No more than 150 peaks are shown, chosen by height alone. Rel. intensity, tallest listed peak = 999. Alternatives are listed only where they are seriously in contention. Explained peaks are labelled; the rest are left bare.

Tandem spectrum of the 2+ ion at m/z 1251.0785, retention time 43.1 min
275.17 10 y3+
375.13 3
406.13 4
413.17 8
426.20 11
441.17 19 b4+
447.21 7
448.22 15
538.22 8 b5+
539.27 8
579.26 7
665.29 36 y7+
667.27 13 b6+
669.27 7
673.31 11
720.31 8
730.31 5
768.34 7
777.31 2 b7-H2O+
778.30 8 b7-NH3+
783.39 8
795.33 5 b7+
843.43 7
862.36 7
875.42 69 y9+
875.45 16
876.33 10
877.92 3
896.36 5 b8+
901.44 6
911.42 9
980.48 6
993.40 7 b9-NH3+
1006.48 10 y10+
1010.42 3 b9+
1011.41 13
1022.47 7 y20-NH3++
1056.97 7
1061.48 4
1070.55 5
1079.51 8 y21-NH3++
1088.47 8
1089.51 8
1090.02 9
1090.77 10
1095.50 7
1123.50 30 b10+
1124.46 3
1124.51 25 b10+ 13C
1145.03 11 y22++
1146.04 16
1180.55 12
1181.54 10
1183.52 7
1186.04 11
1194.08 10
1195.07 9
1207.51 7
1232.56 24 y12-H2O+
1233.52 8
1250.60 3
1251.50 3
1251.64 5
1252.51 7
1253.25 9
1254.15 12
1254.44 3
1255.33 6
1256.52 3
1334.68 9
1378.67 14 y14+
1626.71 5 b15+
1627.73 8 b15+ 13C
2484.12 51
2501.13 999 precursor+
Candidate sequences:
  DPNNPEQTNIGAPFMPLSMGDAGK - good
Mods: none; Calculated mass: 2500.1363 Da; Intensity explained: 75%; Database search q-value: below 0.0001; Protein: L-lysine 6-oxidase (CCNA_00591, A0A0H3C436); Stretches of unproven order: D1-P2, G11-F14, P16-L17, S18-D21, A22-K24

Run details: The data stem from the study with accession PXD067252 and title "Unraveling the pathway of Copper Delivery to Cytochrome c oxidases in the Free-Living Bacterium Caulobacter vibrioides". The sample under study is from Caulobacter vibrioides NA1000. Recorded for this sample: strain: NA1000; material: whole cells. Proteins were subjected to digestion with trypsin. The experiment used timsTOF Pro as its mass spectrometer.